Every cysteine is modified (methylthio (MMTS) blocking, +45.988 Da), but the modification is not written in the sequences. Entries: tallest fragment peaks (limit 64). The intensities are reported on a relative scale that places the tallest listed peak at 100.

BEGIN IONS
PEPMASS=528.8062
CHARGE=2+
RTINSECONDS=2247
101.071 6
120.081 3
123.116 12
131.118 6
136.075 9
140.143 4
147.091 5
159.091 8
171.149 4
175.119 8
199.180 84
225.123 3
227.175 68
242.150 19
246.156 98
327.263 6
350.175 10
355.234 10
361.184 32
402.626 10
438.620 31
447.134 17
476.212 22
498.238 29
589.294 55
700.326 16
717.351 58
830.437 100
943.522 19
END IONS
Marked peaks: [(175.119, "y1+ +R"), (589.294, "y5+"), (830.437, "y7+ +QI"), (943.522, "y8+ +L"), (227.175, "b2+ +LL"), (355.234, "b3+ +Q"), (199.180, "a2+"), (242.150, "int. LQ"), (101.071, "immonium Q")]
Rank 1: LLQIGN(deam)ELR (probable, 90%)
Matched intensity: 49%; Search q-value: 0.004; From protein: CREB3 regulatory factor (CREBRF, Q8IUR6); Protein's organism: Homo sapiens; Order not shown by the fragments: G5-L8

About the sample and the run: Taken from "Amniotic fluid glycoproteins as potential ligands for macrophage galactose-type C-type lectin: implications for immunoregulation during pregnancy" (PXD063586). Sample: Homo sapiens. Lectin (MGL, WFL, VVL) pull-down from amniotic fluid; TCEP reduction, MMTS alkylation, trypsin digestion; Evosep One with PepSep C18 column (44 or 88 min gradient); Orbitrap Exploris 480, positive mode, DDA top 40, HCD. Conditions of this sample: material: amniotic fluid. Digest: trypsin. The instrument in this experiment was Orbitrap Exploris 480.